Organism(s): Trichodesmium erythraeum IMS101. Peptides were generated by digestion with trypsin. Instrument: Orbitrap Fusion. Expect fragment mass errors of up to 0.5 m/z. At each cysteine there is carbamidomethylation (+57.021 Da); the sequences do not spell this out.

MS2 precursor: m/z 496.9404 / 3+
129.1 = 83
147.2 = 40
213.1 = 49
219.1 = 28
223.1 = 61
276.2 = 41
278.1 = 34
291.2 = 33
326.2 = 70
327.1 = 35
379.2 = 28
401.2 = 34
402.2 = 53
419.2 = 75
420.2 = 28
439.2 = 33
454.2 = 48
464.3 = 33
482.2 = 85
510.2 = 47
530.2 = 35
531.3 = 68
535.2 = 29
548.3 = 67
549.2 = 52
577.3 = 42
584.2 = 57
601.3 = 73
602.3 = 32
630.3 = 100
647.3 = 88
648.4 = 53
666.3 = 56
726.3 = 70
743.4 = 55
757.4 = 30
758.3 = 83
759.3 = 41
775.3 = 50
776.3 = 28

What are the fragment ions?
147.2 (y1 +K); 291.2 (y3 +GS); 419.2 (y4 +Q); 548.3 (y5 +E); 647.3 (y6 +V); 775.3 (y7 +Q); 276.2 (b2 +FK); 601.3 (b5 +PDI); 129.1 (y1-H2O); 379.2 (y7-H2O 2+); 420.2 (y4 13C); 602.3 (b5 13C); 776.3 (y7 13C)

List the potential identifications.
FKPDIIQVEQGSK - 99%

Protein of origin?
Glycosyl transferase, group 1 (Tery_1099, Q116W0), residues 88 to 100.

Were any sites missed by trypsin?
No missed cleavages.

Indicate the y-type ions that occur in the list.
y1, y3, y4, y5, y6 and y7.

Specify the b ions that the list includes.
b2 and b5.